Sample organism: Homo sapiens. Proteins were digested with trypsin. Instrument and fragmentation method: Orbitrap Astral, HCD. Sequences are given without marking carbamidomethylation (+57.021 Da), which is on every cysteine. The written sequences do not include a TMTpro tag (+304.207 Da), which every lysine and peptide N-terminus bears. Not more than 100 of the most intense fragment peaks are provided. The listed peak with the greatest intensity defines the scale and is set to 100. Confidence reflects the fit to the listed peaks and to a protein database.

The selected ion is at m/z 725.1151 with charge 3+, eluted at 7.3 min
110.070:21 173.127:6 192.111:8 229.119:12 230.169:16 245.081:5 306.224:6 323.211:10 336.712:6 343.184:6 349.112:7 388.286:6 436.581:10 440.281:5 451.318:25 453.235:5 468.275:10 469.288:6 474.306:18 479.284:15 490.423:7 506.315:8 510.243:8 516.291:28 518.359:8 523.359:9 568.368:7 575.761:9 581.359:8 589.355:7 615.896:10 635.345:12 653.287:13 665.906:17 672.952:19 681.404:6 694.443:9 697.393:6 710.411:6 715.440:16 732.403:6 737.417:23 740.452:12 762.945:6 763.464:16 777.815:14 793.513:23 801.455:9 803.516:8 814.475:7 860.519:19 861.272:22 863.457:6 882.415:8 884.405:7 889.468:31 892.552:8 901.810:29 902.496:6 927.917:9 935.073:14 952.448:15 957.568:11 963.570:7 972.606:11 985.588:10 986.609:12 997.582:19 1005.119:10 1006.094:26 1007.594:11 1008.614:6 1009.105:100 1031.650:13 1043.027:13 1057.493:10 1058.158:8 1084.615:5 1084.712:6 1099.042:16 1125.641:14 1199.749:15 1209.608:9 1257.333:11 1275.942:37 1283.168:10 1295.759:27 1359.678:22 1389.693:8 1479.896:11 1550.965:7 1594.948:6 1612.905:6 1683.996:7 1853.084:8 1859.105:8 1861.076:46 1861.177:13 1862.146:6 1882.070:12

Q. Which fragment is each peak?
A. 440.281 (a1); 451.318 (y1); 468.275 (b1); 479.284 (y6++); 581.359 (b2); 694.443 (b3); 740.452 (y11++); 763.464 (y4); 793.513 (b4); 860.519 (y5); 957.568 (y6); 1031.650 (b6-NH3); 1125.641 (y8); 1199.749 (b8-NH3); 1479.896 (y11); 1594.948 (b12)

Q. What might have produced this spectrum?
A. YLIVVRPAPPPSQK [99%]

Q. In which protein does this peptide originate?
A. Target of Nesh-SH3 (ABI3BP, Q7Z7G0), residues 92 to 105.

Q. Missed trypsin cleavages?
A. The peptide contains none.